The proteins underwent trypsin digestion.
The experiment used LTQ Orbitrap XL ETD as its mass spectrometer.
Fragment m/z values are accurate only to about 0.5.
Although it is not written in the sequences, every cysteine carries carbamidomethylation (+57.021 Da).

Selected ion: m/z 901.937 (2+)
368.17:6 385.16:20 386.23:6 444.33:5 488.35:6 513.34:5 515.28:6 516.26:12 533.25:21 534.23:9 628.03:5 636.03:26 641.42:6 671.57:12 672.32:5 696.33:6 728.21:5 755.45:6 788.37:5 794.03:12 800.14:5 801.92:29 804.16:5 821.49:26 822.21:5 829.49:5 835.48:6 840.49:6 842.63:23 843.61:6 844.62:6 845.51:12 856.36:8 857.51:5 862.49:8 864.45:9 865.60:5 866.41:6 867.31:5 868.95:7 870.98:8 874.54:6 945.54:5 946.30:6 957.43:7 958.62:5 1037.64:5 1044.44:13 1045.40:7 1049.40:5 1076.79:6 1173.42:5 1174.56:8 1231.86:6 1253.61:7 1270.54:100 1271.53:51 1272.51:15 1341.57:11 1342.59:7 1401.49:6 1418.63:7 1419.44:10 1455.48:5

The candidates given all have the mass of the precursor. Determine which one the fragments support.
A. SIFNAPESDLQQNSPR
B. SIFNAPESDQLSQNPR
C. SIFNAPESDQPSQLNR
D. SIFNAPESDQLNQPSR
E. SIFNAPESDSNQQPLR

Answer: E (SIFNAPESDSNQQPLR). For the b and y ions, the match counts are 12 for A, 13 for B, 13 for C, 12 for D and 17 for E.

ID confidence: confident, 99%
Peak labels: 368.17 y3-NH3, 385.16 y3, 386.23 y3 M+1, 513.34 y4, 515.28 b5-H2O, 516.26 b5-NH3, 533.25 b5, 534.23 b5 M+1, 636.03 y11(2+), 641.42 y5, 671.57 y12(2+), 755.45 y6, 801.92 y14(2+), 957.43 y8, 958.62 y8 M+1, 1044.44 y9, 1045.40 y9 M+1, 1173.42 y10, 1253.61 y11-NH3, 1270.54 y11, 1271.53 y11 M+1, 1341.57 y12, 1342.59 y12 M+1, 1401.49 b13-NH3, 1418.63 b13